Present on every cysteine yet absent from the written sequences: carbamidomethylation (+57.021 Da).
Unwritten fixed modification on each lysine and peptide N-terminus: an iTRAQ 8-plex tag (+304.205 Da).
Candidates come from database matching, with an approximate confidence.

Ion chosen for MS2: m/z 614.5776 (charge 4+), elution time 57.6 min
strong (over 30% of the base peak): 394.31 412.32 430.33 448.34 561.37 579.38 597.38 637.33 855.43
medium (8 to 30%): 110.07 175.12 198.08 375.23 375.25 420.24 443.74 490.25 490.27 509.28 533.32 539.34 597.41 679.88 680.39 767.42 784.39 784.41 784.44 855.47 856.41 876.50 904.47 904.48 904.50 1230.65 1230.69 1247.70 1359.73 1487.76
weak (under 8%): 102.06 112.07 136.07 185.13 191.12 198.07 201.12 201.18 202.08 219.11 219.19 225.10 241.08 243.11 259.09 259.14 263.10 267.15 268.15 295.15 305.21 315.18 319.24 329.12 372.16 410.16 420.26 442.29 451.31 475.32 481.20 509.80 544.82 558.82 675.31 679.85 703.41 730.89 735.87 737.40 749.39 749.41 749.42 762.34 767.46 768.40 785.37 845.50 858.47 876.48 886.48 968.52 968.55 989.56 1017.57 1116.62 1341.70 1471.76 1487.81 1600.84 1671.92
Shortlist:
- DLFSHLVNQEIAFFDVTR, 99%
Modified residues: only the fixed ones
Molecular formula: C106[13C]7H171N28[15N]O32
Error: -1.5 ppm
Share of listed intensity explained: 30%
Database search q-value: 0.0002
Organism: Arachis hypogaea
Residues the ladder does not order: V16-T17
Peak annotations: 110.07 = immonium H, 175.12 = y1, 259.14 = y2-17, 305.21 = whole tag, 375.23 = y3, 420.24 = b1, 443.74 = b5-18^2+, 490.27 = y4, 509.28 = b6^2+, 533.32 = b2, 558.82 = b7^2+, 637.33 = y5, 679.88 = b9^2+, 680.39 = b3, 735.87 = b10-17^2+, 749.41 = b4-18, 767.42 = b4, 784.39 = y6, 855.43 = y7, 886.48 = b5-18, 904.48 = b5, 968.52 = y8, 989.56 = a6, 1017.57 = b6, 1116.62 = b7, 1230.69 = b8, 1341.70 = b9-17, 1487.76 = b10, 1600.84 = b11, 1671.92 = b12

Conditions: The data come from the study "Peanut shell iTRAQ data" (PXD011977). Sample organism: Arachis hypogaea. Recorded for this sample: run type: fraction series; material: shell; extract: high-pH reversed-phase peptide fraction; itraq channels: mixed treatment conditions. Proteins were subjected to digestion with trypsin. Analysis was carried out on TripleTOF 5600.